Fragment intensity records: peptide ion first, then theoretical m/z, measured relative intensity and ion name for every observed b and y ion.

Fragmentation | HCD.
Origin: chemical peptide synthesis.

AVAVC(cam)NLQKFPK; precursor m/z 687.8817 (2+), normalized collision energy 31
147.113 163 y1
171.113 698 b2
242.150 999 b3
244.166 905 y2
341.218 136 b4
391.234 301 y3
492.768 15 b9^2+
501.249 18 b5
517.776 330 y8^2+
519.329 162 y4
567.310 426 y9^2+
602.829 915 y10^2+
615.292 63 b6
647.388 150 y5
652.363 151 y11^2+
728.376 72 b7
760.472 110 y6
856.435 51 b8
874.515 242 y7
984.530 43 b9
1034.545 808 y8
1131.598 297 b10
1133.614 301 y9
1204.651 408 y10

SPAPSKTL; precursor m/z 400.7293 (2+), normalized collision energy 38
132.102 84 y1
185.092 999 b2
233.150 119 y2
256.129 251 b3
273.168 149 y5^2+
353.182 24 b4
357.213 30 y7^2+
361.245 221 y3
448.277 154 y4
545.329 425 y5
616.366 151 y6
669.357 13 b7

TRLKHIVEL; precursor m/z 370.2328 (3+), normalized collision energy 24
132.102 359 y1
258.156 15 b2
261.145 16 y2
318.701 64 b5^2+
360.213 28 y3
371.240 9 b3
375.243 254 b6^2+
424.777 381 b7^2+
426.271 50 y7^2+
489.298 999 b8^2+
499.335 28 b4
636.394 50 b5
749.478 20 b6

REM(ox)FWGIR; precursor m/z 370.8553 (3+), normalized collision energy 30
175.119 301 y1
217.097 123 b3^2+
286.151 214 b2
288.203 57 y2
345.224 999 y3
433.186 406 b3
531.304 288 y4
580.255 214 b4
678.372 55 y5

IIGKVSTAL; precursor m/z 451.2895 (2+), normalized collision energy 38
132.102 999 y1
203.139 466 y2
227.175 369 b2
284.197 46 b3
304.187 80 y3
391.219 51 y4
412.292 69 b4
490.287 86 y5
511.360 151 b5
618.382 88 y6
675.404 676 y7
699.440 49 b7
770.477 61 b8
788.488 161 y8

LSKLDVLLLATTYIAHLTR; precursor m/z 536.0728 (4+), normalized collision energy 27
437.251 189 y7^2+
441.787 186 b8^2+
487.775 318 y8^2+
538.298 737 y9^2+
573.817 999 y10^2+
597.347 416 y5
630.359 559 y11^2+
656.391 419 b18^3+
656.398 419 b6
686.901 205 y12^2+
769.482 677 b7
873.494 221 y7
882.566 405 b8

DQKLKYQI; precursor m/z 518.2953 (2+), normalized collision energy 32
132.102 269 y1
244.093 779 b2
260.160 218 y2
372.188 152 b3
388.719 112 b6^2+
396.753 210 y6^2+
423.224 232 y3
460.782 190 y7^2+
485.272 500 b4
551.319 533 y4
613.367 96 b5
664.403 760 y5
776.430 170 b6
792.498 999 y6
904.489 113 b7

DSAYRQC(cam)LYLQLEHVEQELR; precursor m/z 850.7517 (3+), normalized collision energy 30
175.119 273 y1
288.203 724 y2
441.182 161 b7^2+
455.741 946 y7^2+
497.724 282 b8^2+
520.262 240 y8^2+
545.304 168 y4
576.804 184 y9^2+
579.256 316 b9^2+
635.798 277 b10^2+
640.833 235 y10^2+
674.347 873 y5
697.375 278 y11^2+
699.827 274 b11^2+
756.369 183 b12^2+
773.415 855 y6
889.420 492 b14^2+
910.474 999 y7
938.954 204 b15^2+
994.441 601 b8
1003.475 214 b16^2+
1039.517 729 y8
1067.505 192 b17^2+
1132.026 316 b18^2+
1152.601 618 y9
1157.504 500 b9
1270.589 506 b10
1280.659 327 y10
1393.743 210 y11
1398.647 444 b11
1511.731 191 b12
1640.774 333 b13